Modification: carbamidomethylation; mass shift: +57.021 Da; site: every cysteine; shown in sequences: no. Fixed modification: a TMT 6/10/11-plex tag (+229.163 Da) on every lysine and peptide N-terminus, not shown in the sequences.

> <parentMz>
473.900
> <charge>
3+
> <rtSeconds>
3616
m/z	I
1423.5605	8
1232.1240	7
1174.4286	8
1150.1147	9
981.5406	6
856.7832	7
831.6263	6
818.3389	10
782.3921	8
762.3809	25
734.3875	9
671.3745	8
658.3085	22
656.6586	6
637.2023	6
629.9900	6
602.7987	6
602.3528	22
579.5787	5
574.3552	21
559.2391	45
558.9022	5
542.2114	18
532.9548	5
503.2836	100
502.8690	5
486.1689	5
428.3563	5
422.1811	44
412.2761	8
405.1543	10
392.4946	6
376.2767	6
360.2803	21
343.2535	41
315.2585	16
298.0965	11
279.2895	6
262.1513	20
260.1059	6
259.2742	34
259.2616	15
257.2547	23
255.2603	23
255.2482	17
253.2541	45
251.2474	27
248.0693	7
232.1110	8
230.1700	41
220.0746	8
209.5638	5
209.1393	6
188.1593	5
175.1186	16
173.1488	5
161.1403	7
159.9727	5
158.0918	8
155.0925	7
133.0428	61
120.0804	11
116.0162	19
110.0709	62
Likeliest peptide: LCVCVHCSR, probability 0.99
PTMs: only the fixed ones; Chemical formula: C54[13C]4H99N18[15N]O16S3; Intensity explained: 60%; Source protein: Myticin A protein (MGAL_10B094620, A0A8B6EGG6); Position in protein: 52-60; Species: Mytilus galloprovincialis; Observed mass: 1418.678 Da; Order taken from the database: none
Fragment assignments:
110.0709 → Imm-H
133.0428 → Imm-C(cam)
158.0918 → y1-NH3
175.1186 → y1
220.0746 → internal CS-CO
230.1700 → tag ion
232.1110 → internal CV-CO
248.0693 → internal CS
260.1059 → internal CV
262.1513 → y2
298.0965 → internal HC
315.2585 → a1
343.2535 → b1
405.1543 → y3-NH3
422.1811 → y3
503.2836 → b2
542.2114 → y4-NH3
559.2391 → y4
574.3552 → a3
602.3528 → b3
658.3085 → y5
734.3875 → a4
762.3809 → b4
818.3389 → y6

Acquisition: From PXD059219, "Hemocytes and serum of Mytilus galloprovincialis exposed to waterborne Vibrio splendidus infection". Sample from Mytilus galloprovincialis. Recorded for this sample: run type: fraction series; material: hemocytes; tmt mix: 5 control and 5 Vibrio splendidus infected pools; fraction: high pH fraction 6. The proteins were cleaved with trypsin. Analysis was carried out on LTQ Orbitrap Elite.